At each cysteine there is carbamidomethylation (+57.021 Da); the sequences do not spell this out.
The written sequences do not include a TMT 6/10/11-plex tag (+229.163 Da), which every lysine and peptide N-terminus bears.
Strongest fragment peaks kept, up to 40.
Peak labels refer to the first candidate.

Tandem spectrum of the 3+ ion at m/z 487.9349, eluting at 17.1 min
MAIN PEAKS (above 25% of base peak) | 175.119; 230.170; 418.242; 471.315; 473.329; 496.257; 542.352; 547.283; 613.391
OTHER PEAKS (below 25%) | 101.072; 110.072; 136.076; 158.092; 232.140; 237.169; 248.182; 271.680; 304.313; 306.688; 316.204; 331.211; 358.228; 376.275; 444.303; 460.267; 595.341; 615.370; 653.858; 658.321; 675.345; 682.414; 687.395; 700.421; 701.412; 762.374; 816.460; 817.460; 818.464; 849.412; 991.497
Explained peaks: {"y1 +R": 175.119, "y2 +G": 232.140, "y3 +V": 331.211, "y4 +S": 418.242, "y5 +E": 547.283, "y6 +Q": 675.345, "y7 +S": 762.374, "y8 +S": 849.412, "y10 +AA": 991.497, "b1 +Q": 358.228, "b2 +I": 471.315, "b3 +A": 542.352, "b4 +A": 613.391, "b5 +S": 700.421, "y1-NH3": 158.092, "y6-NH3": 658.321, "b5-H2O": 682.414, "Q immonium": 101.072, "whole tag": 230.170}
ID: QIAASSQESVGR - very strong
Chemical formula: C57[13C]4H105N18[15N]O22; Calculated mass: 1460.7786 Da; Matched intensity: 46%; Backbone bonds with an ion: 11 of 11; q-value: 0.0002; Protein match: Delta-1-pyrroline-5-carboxylate synthase (Aldh18a1, A0A8I6AAN3); Position in protein: 442-453

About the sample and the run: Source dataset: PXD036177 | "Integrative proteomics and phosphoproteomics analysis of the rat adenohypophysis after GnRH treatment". Biological source: Rattus norvegicus. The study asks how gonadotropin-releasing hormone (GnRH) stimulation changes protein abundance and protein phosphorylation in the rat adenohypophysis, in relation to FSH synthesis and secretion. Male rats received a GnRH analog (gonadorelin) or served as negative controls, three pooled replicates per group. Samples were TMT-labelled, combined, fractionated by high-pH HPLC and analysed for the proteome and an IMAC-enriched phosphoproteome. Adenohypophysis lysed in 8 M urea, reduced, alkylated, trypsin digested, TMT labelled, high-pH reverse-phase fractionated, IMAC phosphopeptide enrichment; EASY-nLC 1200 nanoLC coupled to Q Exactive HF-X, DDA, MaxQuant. Recorded for this sample: material: adenohypophysis; multiplexed conditions: negative control and GnRH (gonadorelin) treated. Proteolysis: trypsin. Spectra were acquired by HCD fragmentation.